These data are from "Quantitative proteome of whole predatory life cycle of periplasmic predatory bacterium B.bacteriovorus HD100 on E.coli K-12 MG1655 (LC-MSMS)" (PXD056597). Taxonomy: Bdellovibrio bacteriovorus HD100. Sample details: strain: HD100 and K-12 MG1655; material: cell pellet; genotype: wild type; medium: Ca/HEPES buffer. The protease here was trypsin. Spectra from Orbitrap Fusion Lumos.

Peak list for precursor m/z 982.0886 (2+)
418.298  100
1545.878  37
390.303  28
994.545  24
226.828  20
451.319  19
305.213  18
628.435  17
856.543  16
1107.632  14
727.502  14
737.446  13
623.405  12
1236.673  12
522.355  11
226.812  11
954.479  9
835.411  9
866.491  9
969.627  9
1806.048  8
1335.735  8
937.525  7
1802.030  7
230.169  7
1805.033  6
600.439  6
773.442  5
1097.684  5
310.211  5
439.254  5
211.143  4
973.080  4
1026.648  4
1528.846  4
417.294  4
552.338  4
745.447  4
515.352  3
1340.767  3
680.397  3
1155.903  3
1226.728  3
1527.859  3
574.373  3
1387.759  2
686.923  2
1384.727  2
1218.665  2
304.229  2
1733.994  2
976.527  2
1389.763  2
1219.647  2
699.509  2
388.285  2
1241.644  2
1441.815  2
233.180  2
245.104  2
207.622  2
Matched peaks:
211.143  int(PL)
305.213  cleaved tag
310.211  int(PLV)
390.303  a1
418.298  b1
439.254  int(PLVE)
451.319  y1
515.352  b2
522.355  y2
552.338  int(PLVEL)
600.439  a3
623.405  y3
628.435  b3
699.509  a4
727.502  b4
737.446  y4
773.442  y12++
856.543  b5
866.491  y5
937.525  y6
969.627  b6
973.080  precursor-H2O++
976.527  y7-H2O
994.545  y7
1026.648  b7
1097.684  b8
1107.632  y8
1218.665  y9-H2O
1219.647  y9-NH3
1226.728  b9
1236.673  y9
1335.735  y10
1340.767  b10
1441.815  b11
1527.859  y12-H2O
1528.846  y12-NH3
1545.878  y12
Candidates:
1. [TMTpro]-LPLVELGAENTAK[TMTpro], probability 99%
Mods: a TMTpro tag on the N-terminus and a TMTpro tag on K13
Calculated monoisotopic mass: 1962.1647 Da
Mass error: -1.0 ppm
Share of listed intensity explained: 79%
Cleavages seen: 12 of 12
Source protein: 4-hydroxy-tetrahydrodipicolinate synthase (dapA, Q6MRM9)
Location: 270-282
Measured neutral mass: 1962.163 Da
Order not shown by the fragments: none